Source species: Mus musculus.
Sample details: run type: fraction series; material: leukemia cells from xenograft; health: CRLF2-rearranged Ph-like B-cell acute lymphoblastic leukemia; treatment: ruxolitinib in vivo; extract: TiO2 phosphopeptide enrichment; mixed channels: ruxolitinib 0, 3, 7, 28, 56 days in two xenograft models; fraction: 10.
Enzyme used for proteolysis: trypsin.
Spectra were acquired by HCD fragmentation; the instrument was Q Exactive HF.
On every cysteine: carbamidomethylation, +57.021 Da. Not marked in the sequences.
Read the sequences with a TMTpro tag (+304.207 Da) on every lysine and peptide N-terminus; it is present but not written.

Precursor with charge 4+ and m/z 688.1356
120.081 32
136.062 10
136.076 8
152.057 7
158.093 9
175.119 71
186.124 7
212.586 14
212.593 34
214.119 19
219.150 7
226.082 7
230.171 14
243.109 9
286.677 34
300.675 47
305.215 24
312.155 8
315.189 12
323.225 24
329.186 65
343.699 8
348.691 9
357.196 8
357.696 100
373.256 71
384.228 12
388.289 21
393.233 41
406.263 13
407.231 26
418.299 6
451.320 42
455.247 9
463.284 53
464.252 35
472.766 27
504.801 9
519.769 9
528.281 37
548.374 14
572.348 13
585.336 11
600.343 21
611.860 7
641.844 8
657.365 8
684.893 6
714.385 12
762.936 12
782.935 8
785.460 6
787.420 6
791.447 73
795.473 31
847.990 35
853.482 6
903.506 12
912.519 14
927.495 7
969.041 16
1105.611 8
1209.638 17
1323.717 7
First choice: TGHGGVNQLGGVFVNGRPLPDVVR
Conf.: high, 99%
Mods: only the fixed ones
Molecular formula: C115[13C]7H198N36[15N]2O34
Mass error: +0.9 ppm
Cleavages seen: 17 of 23
Protein match: Paired box protein Pax-5 (Pax5, Q02650)
Residues: 15-38
Taxon: Mus musculus
Residues whose order the peaks leave open: F13-N15, G16-R17, P18-L19, P20-D21
Peaks accounted for:
ion	m/z
b5 2+	357.696
y15 2+	791.447
y1	175.119
y3	373.256
b4 2+	329.186
b2	463.284
b3 2+	300.675
b8 2+	528.281
b7 2+	464.252
y16 2+	847.990
Imm-F	120.081
y7	795.473
b6 2+	407.231
tag ion	305.215
b3	600.343
internal VN	214.119
y18 2+	969.041
b1	406.263
a3	572.348
y14 2+	762.936
y17-NH3 2+	903.506
b5	714.385
y5	585.336
b8-NH3 2+	519.769
b5-H2O 2+	348.691
b7-H2O 2+	455.247
y1-NH3	158.093
internal NQ	243.109
y9 2+	504.801
b11 2+	641.844
y15-NH3 2+	782.935
internal PDV	312.155
b4	657.365
y10-NH3	1105.611
internal VN-CO	186.124
b7	927.495
y12 2+	684.893